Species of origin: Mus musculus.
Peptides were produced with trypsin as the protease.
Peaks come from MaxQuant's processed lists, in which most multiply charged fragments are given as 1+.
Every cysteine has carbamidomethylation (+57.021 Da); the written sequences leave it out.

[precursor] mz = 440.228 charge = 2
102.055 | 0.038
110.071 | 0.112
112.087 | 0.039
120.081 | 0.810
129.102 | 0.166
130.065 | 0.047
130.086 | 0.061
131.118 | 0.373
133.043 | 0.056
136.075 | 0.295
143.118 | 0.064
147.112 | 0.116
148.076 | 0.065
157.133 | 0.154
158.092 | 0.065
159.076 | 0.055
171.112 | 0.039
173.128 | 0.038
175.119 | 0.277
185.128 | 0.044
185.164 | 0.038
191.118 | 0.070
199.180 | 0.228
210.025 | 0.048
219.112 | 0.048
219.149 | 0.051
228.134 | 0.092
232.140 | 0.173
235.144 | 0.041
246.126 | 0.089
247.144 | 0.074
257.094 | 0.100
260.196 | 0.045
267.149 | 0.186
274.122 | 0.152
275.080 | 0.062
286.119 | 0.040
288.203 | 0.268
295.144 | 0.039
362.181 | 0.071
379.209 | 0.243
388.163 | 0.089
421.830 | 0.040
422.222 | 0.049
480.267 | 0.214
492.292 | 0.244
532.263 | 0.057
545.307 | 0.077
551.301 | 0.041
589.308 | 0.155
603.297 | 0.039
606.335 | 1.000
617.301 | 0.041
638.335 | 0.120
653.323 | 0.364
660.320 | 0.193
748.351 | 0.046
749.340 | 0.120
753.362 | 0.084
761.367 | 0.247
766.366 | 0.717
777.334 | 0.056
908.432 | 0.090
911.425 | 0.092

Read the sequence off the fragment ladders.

Precursor neutral mass is 878.441 Da (m/z 440.228, charge state 2+).

In the y series, reading runs from the C-terminus and begins at water plus a proton (19.018):
y1 175.119: +156.101 = R
y2 232.140: +57.021 = G
y3 379.209: +147.069 = F
y4 492.292: +113.083 = L/I
y5 606.335: +114.043 = N
y6 766.366: +160.031 = C(+57.02)
From the end of the y ladder to the whole peptide (MH+): 113.08 = L/I

b ladder, read from the N-terminal end, beginning with a proton (1.007):
b2 274.122: +273.115 = maybe C(+57.02) + L/I, or S + W; order not shown
b3 388.163: +114.041 = N

The match is LCNLFGR (calculated mass 878.443 Da). Telling L from I takes more than these masses.

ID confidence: near certain, 99%
Matched peaks:
112.087,immonium R-17
120.081,immonium F
133.043,immonium C(cam)
158.092,y1-17
175.119,y1
228.134,NL internal
232.140,y2
246.126,a2
274.122,b2
275.080,CN internal
362.181,y3-17
379.209,y3
388.163,b3
492.292,y4
589.308,y5-17
606.335,y5
749.340,y6-17
766.366,y6